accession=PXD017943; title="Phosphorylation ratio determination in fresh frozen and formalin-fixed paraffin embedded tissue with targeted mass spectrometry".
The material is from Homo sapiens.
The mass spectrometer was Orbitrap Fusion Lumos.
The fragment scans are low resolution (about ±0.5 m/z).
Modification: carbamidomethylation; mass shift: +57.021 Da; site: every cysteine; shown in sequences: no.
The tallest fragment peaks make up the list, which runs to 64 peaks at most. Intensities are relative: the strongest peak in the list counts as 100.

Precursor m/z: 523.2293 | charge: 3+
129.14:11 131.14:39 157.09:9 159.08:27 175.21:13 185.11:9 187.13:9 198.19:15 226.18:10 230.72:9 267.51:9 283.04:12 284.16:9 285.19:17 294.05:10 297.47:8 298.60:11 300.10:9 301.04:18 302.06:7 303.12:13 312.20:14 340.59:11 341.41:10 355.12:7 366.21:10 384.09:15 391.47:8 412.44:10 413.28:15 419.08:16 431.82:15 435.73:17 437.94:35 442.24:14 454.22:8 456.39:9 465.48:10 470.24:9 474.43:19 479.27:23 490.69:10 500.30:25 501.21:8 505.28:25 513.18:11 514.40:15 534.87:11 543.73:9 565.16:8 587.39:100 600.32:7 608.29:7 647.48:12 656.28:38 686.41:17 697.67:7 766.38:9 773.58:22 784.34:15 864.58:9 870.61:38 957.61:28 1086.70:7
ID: SAGS[+79.9663]VESPSVSSTHR (0.95)
Mods: phosphorylation on S4 | Elemental formula: C59H99N20O28P | Explained intensity: 56% | Bonds covered: 11 of 14 | Species: Homo sapiens | Precursor neutral mass: 1566.666 Da
Identified fragments:
ion	m/z
a2	131.14
b2	159.08
y1	175.21
b4-98	285.19
y2	312.20
a4	355.12
y3	413.28
y8^2	435.73
y13-98^3	437.94
a5	454.22
y9^2	479.27
p-98^3	490.69
y4	500.30
y4 13C	501.21
b6-98	513.18
b11^2 or y10-18^2	534.87
y10^2	543.73
y5	587.39
b7-98	600.32
y13-98^2	656.28
y6	686.41
b14^2	697.67
y7	773.58
y8	870.61
y9	957.61
y10	1086.70